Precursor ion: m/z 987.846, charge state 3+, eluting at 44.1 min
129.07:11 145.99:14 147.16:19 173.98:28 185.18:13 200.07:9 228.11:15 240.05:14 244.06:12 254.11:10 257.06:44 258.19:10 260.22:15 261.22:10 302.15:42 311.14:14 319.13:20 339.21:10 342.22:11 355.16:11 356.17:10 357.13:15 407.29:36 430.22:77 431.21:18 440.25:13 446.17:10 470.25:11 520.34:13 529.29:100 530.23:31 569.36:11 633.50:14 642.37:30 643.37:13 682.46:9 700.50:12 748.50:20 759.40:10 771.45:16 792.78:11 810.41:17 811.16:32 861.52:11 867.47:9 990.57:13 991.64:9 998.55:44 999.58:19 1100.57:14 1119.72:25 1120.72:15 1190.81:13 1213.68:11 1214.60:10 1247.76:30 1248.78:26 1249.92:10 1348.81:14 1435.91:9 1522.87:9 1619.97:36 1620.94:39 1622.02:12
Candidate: [Carbamyl]-MQQVLENLTELPSSTGAEEIDLIFLK, 70% / anything else, 30%
Ions assigned:
| m/z | ion |
|---|---|
| 147.16 | y1 |
| 260.22 | y2 |
| 407.29 | y3 |
| 520.34 | y4 |
| 633.50 | y5 |
| 748.50 | y6 |
| 861.52 | y7 |
| 990.57 | y8 |
| 1119.72 | y9 |
| 1190.81 | y10 |
| 1247.76 | y11 |
| 1348.81 | y12 |
| 1435.91 | y13 |
| 1522.87 | y14 |
| 1619.97 | y15 |
| 810.41 | y15²⁺ |
| 867.47 | y16²⁺ |
| 1100.57 | b9 |
| 129.07 | y1-H2O |
| 991.64 | y8+i |
| 1120.72 | y9+i |
| 1248.78 | y11+i |
| 1620.94 | y15+i |

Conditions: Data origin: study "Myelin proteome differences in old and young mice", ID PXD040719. The biological material was derived from Mus musculus. Recorded for this sample: strain: C57BL/6J; material: sciatic nerve myelin fraction (pooled nerves); extract: myelin isolated by sucrose gradient ultracentrifugation. Peptides were produced with trypsin as the protease. Measured on Orbitrap Fusion Lumos (HCD). The fragment scans are low resolution (about ±0.5 m/z).